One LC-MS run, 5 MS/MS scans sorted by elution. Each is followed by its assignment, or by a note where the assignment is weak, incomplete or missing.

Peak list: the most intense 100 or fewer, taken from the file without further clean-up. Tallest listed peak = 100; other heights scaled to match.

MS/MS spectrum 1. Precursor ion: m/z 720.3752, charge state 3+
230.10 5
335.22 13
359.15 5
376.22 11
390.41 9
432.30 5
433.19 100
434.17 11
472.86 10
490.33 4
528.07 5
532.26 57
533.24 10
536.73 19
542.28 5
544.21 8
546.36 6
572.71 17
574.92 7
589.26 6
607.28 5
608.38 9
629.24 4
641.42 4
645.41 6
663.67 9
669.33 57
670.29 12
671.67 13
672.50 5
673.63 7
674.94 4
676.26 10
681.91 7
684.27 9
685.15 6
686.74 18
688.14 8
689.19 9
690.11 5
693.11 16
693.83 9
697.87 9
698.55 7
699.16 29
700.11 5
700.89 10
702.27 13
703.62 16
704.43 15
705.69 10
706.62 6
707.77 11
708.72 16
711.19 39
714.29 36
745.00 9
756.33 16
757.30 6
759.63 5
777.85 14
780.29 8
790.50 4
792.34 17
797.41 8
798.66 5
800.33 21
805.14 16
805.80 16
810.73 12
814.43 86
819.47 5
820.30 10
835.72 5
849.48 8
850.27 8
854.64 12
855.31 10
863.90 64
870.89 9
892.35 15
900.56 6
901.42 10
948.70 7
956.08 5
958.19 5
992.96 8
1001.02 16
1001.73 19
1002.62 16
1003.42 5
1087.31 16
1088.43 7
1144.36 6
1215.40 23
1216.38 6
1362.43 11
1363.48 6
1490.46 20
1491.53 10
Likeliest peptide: (tmt)-EYFSW(ox)EGAFQHVGK(tmt)
Confidence in the match: probable
Chemical formula: C96[13C]8H145N21[15N]2O27
Mass error: +6.9 ppm
Bonds covered: 12 of 13
Measured neutral mass: 2158.104 Da
Fragment assignments:
335.22,y(4)++ or b(3)++
376.22,y(1)
433.19,y(2)
434.17,y(2) iso1
472.86,y(6)++
532.26,y(3)
533.24,y(3) iso1
536.73,y(8)++
572.71,b(7)++
608.38,b(8)++
669.33,y(4)
670.29,y(4) iso1
681.91,b(9)++
702.27,y(10)++
714.29,parent-H2O+++
756.33,b(4)
757.30,b(4) iso1
780.29,y(5)-NH3
797.41,y(5)
814.43,b(11)++
819.47,y(12)++
863.90,b(12)++
901.42,y(13)++
958.19,b(5)
1087.31,b(6)
1088.43,b(6) iso1
1144.36,b(7)
1215.40,b(8)
1216.38,b(8) iso1
1362.43,b(9)
1363.48,b(9) iso1
1490.46,b(10) or y(11)

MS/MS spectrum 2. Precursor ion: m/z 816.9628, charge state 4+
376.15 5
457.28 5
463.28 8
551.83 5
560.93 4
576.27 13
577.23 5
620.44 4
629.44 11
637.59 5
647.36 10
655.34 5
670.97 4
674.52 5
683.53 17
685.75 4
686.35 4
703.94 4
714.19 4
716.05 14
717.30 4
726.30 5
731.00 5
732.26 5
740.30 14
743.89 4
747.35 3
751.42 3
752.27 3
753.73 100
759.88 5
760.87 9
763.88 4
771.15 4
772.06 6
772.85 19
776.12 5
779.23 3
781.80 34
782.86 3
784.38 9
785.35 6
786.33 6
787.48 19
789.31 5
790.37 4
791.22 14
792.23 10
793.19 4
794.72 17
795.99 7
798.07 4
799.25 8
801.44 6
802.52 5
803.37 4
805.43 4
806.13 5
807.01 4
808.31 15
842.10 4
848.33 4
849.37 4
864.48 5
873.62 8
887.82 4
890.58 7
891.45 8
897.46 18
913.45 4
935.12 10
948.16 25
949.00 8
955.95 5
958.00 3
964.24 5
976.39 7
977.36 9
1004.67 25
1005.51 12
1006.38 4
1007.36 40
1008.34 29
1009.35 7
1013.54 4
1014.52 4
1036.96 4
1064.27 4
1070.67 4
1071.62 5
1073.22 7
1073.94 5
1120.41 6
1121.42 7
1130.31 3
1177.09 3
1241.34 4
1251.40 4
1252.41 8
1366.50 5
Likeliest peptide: (tmt)-AGNFIGW(diox)LHIDGANLSVLLVEHALSK(tmt)
Confidence in the match: probable
Chemical formula: C144[13C]8H240N36[15N]2O41
Mass error: +4.5 ppm
Bonds covered: 13 of 25
Measured neutral mass: 3263.822 Da
Fragment assignments:
376.15,y(1)
463.28,y(2)
576.27,y(3)
577.23,y(3) iso1
629.44,b(9)++
647.36,y(4)
716.05,y(18)+++
732.26,b(5)
753.73,y(19)+++
784.38,y(5)
789.31,b(6)
873.62,b(22)+++
890.58,y(15)++
913.45,y(6)
935.12,b(24)+++
948.16,y(16)++
1004.67,y(17)++
1007.36,b(7)
1008.34,b(7) iso1
1120.41,b(8)

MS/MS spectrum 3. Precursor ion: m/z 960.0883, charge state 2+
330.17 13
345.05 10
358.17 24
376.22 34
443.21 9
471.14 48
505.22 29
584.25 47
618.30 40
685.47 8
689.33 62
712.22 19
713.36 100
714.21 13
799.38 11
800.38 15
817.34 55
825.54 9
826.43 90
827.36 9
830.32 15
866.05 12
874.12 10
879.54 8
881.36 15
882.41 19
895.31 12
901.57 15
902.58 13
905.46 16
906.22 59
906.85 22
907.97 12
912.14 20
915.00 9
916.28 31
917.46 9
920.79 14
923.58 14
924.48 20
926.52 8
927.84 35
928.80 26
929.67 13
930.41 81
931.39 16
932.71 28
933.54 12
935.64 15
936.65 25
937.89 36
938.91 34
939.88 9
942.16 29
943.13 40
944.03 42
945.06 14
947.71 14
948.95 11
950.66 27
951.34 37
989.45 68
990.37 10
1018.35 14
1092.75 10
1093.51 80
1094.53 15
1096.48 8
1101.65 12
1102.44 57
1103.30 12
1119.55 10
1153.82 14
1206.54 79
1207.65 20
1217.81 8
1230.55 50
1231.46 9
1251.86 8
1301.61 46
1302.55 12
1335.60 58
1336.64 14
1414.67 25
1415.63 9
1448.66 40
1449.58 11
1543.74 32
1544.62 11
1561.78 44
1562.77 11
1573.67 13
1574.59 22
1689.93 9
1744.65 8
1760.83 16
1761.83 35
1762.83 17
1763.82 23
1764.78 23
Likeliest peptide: (tmt)-QLLQ(deam)LYLQALEK(tmt)
Confidence in the match: confident
Chemical formula: C84[13C]8H153N17[15N]2O24
Mass error: +3.9 ppm
Bonds covered: 11 of 11
Measured neutral mass: 1918.162 Da
Fragment assignments:
330.17,a(1)
358.17,b(1) or y(1)-H2O
376.22,y(1)
443.21,a(2)
471.14,b(2)
505.22,y(2)
584.25,b(3)
618.30,y(3)
685.47,a(4)
689.33,y(4)
713.36,b(4)
714.21,b(4) iso1
799.38,y(5)-H2O
817.34,y(5)
826.43,b(5)
827.36,b(5) iso1
930.41,y(6)
931.39,y(6) iso1
951.34,parent-H2O++
989.45,b(6)
990.37,b(6) iso1
1093.51,y(7)
1094.53,y(7) iso1
1102.44,b(7)
1103.30,b(7) iso1
1206.54,y(8)
1207.65,y(8) iso1
1230.55,b(8)
1231.46,b(8) iso1
1301.61,b(9)
1302.55,b(9) iso1
1335.60,y(9)
1336.64,y(9) iso1
1414.67,b(10)
1415.63,b(10) iso1
1448.66,y(10)
1449.58,y(10) iso1
1543.74,b(11)
1544.62,b(11) iso1
1561.78,y(11)
1562.77,y(11) iso1

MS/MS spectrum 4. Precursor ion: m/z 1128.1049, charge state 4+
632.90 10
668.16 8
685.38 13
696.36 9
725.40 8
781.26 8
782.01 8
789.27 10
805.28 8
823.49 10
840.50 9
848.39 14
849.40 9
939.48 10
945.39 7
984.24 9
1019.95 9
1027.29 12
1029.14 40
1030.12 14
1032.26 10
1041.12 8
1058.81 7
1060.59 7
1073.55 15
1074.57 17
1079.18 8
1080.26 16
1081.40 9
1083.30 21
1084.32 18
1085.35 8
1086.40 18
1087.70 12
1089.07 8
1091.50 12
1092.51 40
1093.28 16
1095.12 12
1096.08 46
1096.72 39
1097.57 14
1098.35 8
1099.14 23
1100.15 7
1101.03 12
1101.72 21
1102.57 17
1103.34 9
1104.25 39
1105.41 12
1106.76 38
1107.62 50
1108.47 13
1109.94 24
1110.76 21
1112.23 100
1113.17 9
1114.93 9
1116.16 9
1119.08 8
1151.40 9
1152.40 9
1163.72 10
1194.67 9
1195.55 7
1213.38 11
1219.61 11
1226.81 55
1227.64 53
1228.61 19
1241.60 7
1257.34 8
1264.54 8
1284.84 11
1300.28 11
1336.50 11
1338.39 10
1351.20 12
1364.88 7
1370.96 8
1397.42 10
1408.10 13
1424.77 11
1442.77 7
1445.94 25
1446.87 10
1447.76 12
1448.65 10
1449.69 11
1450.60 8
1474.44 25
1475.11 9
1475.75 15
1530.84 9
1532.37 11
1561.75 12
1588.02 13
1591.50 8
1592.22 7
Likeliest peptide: (tmt)-TQILYSTDIALITM(ox)MLELRPGSVVC(cam)ESGTGSGSVSHAIIR isolated at M+1
Confidence in the match: possible
Next best: (tmt)-TQILYSTDIALITMM(ox)LELRPGSVVC(cam)ESGTGSGSVSHAIIR isolated at M+1 (possible)
Too few site-determining ions to place the modification firmly.
Measured neutral mass: 4508.390 Da (M+1 peak)
Fragment assignments (top candidate):
685.38,b(4)
696.36,y(6)
848.39,b(5)
849.40,b(5) iso1
939.48,y(9)
1029.14,y(21)++
1058.81,y(30)+++
1106.76,y(22)++
1163.72,y(23)++
1226.81,b(19)++
1241.60,y(13)
1264.54,b(9)
1284.84,y(25)++
1474.44,y(28)++
1530.84,y(29)++

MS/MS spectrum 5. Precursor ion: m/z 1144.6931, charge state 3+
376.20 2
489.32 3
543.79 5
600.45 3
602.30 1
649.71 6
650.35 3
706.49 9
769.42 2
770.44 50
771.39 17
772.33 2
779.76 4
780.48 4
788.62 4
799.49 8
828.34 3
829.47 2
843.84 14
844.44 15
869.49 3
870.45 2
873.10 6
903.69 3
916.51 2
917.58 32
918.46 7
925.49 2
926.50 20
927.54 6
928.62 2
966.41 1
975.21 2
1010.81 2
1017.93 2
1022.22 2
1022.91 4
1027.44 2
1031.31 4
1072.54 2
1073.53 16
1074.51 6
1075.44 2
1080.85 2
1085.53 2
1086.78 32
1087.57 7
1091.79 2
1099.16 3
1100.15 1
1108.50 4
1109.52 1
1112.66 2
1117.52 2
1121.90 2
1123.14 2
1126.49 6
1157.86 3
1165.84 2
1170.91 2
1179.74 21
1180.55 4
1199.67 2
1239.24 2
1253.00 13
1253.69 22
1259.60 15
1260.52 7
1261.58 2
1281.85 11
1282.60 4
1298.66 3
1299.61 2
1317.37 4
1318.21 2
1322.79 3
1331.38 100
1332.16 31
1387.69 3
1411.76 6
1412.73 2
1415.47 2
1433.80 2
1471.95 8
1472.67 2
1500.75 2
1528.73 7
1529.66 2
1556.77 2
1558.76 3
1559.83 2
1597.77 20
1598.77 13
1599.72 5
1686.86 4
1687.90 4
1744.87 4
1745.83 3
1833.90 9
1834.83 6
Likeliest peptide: (tmt)-K(tmt)LEAADLVIFQFPLQWFGVPAILK(tmt) isolated at M+1
Confidence in the match: confident
Chemical formula: C160[13C]12H267N32[15N]3O37
Bonds covered: 14 of 23
Measured neutral mass: 3431.057 Da (M+1 peak)
Fragment assignments:
489.32,y(2)
543.79,b(6)++
600.45,b(7)++
649.71,b(8)++
706.49,b(9)++
770.44,y(5)
771.39,y(5) iso1
779.76,b(10)++
799.49,y(12)++
844.44,b(11)++
869.49,y(6)
870.45,y(6) iso1
873.10,y(13)++
917.58,b(12)++
926.50,y(7)
927.54,y(7) iso1
1073.53,y(8)
1074.51,y(8) iso1
1086.78,b(15)++
1179.74,b(16)++
1253.69,b(17)++
1259.60,y(9)
1260.52,y(9) iso1
1281.85,b(18)++
1298.66,b(8)
1299.61,b(8) iso1
1331.38,b(19)++
1387.69,y(10)
1411.76,b(9)
1412.73,b(9) iso1
1471.95,b(22)++
1558.76,b(10)
1559.83,b(10) iso1
1597.77,y(12)
1598.77,y(12) iso1
1686.86,b(11)
1687.90,b(11) iso1
1744.87,y(13)
1745.83,y(13) iso1
1833.90,b(12)
1834.83,b(12) iso1

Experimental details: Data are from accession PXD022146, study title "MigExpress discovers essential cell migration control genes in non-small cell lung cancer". The analysed material came from Homo sapiens. Sample conditions: material: cultured cells (cell lysate); medium: RPMI with 10% FBS. Protease used: trypsin. The fragmentation method was CID, and the measurements were made on Orbitrap Fusion Lumos. Fragment tolerance: 0.5 m/z.